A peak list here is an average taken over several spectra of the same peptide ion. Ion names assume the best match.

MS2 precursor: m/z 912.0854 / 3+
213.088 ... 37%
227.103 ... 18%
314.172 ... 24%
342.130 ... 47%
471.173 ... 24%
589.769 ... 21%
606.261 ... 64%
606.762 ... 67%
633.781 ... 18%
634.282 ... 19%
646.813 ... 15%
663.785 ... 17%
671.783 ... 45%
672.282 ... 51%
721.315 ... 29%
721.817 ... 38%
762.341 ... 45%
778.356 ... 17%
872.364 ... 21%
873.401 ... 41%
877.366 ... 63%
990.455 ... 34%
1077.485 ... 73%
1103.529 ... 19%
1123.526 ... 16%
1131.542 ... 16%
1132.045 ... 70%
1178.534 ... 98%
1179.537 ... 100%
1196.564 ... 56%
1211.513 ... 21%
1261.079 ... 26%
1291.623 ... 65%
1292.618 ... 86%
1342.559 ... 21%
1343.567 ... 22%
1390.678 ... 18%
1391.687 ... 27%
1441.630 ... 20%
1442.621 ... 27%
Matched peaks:
* 606.762 = b11(2+) M+1
* 606.261 = b11(2+)
* 672.282 = b12(2+) M+1
* 342.130 = b3
* 671.783 = b12(2+)
* 721.817 = b13(2+) M+1
* 213.088 = b2
* 721.315 = b13(2+)
* 1442.621 = b13 M+1
* 471.173 = b4
* 1343.567 = b12 M+1
* 1342.559 = b12
* 1211.513 = b11
* 872.364 = b8
* 1441.630 = b13
First choice: DPEEGGMRPNQMVLTSIDCPTCGRK (high)
Modified residues: none
Monoisotopic mass: 2733.2343 Da
Intensity explained: 35%
Backbone bonds with an ion: 7 of 24
Protein match: DNA topoisomerase 1 (topA, P06612)

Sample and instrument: Organism: Escherichia coli. Fragmentation type: HCD.